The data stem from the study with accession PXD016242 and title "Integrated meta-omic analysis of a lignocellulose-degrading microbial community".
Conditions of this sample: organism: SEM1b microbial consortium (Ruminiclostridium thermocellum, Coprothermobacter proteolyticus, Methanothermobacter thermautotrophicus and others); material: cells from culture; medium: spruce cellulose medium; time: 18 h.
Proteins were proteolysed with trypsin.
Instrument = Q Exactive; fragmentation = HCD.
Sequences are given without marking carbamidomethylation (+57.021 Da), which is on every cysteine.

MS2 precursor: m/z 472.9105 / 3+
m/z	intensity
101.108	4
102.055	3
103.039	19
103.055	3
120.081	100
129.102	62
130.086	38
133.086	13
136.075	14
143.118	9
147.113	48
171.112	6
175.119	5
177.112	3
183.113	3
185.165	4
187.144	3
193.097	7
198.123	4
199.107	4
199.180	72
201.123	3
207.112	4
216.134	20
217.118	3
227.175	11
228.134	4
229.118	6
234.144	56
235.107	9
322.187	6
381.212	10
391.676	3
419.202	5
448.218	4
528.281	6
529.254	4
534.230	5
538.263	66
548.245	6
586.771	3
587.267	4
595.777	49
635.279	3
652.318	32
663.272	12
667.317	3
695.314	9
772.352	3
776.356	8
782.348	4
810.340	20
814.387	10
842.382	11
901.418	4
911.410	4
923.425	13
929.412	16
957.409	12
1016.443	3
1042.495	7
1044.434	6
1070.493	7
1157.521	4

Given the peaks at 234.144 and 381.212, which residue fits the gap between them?
The interval measures 147.068 and matches phenylalanine (F), residue mass 147.068.

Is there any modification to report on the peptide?
None.

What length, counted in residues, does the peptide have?
Number of residues: 11.

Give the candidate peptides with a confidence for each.
LLDFRDEFFSK
Chance of being right: 0.99

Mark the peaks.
[(101.11, "immonium K"), (102.06, "immonium E"), (120.08, "immonium F"), (129.10, "y1-18"), (130.09, "y1-17"), (147.11, "y1"), (199.18, "a2"), (201.12, "internal LD-28"), (207.11, "internal FS-28"), (216.13, "y2-18"), (217.12, "y2-17"), (227.18, "b2"), (229.12, "internal LD"), (234.14, "y2"), (235.11, "internal FS"), (381.21, "y3"), (419.20, "internal DFR"), (528.28, "y4"), (529.25, "y8-18^2"), (534.23, "internal DFRD"), (538.26, "y8^2"), (548.25, "internal FRDE"), (586.77, "y9-18^2"), (587.27, "y9-17^2"), (595.78, "y9^2"), (652.32, "y10^2"), (772.35, "y6")]